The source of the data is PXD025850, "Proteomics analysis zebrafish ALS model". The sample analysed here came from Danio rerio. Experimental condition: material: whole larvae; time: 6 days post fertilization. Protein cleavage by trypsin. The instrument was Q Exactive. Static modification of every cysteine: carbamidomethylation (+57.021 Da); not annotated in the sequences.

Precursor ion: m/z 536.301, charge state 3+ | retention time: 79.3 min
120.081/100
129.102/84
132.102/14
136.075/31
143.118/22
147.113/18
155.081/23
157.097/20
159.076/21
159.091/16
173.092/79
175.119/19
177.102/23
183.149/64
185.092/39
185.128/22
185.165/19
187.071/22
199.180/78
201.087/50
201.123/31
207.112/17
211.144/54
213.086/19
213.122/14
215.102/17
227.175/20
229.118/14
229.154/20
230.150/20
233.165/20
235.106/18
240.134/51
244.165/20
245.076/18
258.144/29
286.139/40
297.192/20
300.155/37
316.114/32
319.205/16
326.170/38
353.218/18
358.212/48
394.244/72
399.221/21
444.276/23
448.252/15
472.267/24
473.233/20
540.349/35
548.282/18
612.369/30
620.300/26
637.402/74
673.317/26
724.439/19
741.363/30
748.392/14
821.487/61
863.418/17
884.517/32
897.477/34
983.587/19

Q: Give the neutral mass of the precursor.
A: 1605.881 Da, from (m/z − 1.00728) × 3.

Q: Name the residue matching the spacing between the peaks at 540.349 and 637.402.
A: A difference of 97.053 is observed; it matches proline (P), residue mass 97.053.

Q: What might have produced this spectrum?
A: AEDPLFLPSPPAKPK (confidence 99%)

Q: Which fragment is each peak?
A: 147.113 y1 +K | 244.165 y2 +P | 540.349 y5 +PAK | 637.402 y6 +P | 319.205 y6++ | 724.439 y7 +S | 821.487 y8 +P | 201.087 b2 +AE | 316.114 b3 +D | 673.317 b6 +PLF | 129.102 y1-H2O | 173.092 a2 | 297.192 PAK internal | 326.170 DPL internal | 358.212 PLF internal | 394.244 PPAK internal | 120.081 imm(F)

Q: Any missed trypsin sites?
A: Missed sites: 0.

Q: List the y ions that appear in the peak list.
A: y1, y2, y5, y6, y7 and y8.